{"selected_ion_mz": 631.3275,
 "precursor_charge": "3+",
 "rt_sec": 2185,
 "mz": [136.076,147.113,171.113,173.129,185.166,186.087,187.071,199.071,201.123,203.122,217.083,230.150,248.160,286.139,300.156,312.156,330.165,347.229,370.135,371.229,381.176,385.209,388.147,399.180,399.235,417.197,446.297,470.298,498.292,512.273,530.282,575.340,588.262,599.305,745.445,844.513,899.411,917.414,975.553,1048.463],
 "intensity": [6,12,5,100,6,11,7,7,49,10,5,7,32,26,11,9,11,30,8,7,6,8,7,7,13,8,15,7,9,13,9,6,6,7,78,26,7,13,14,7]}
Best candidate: SLESLSDGQMVLGEVVTK (0.99)
PTMs: none | Elemental formula: C80H138N20O30S | Theoretical neutral mass: 1890.9608 Da | Precursor mass error: -0.1 ppm | Bonds covered: 12 of 17 | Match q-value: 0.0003 | Protein match: phosphoenolpyruvate carboxykinase (GTP) (M513_02015, A0A085MIT4) | Protein positions: 5-22 | Precursor neutral mass: 1890.961 Da | Order taken from the database: S1-L2, S6-Q9, L12-G13
Labelled peaks:
147.113  y(1)
171.113  internal LG
173.129  a(2)
186.087  internal GQ
187.071  internal GE
199.071  internal ES-H2O
201.123  b(2)
217.083  internal ES
230.150  y(2)-H2O
248.160  y(2)
286.139  internal GEV
300.156  internal LGE
312.156  b(3)-H2O
330.165  b(3)
347.229  y(3)
385.209  internal GEVV
388.147  internal SDGQ
417.197  b(4)
446.297  y(4)
512.273  b(5)-H2O
530.282  b(5)
575.340  y(5)
599.305  b(6)-H2O
745.445  y(7)
844.513  y(8)
899.411  b(9)-H2O
917.414  b(9)
975.553  y(9)
1048.463  b(10)

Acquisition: The sample was sourced from Trichuris suis. Protein cleavage by trypsin. Data acquired on Q Exactive.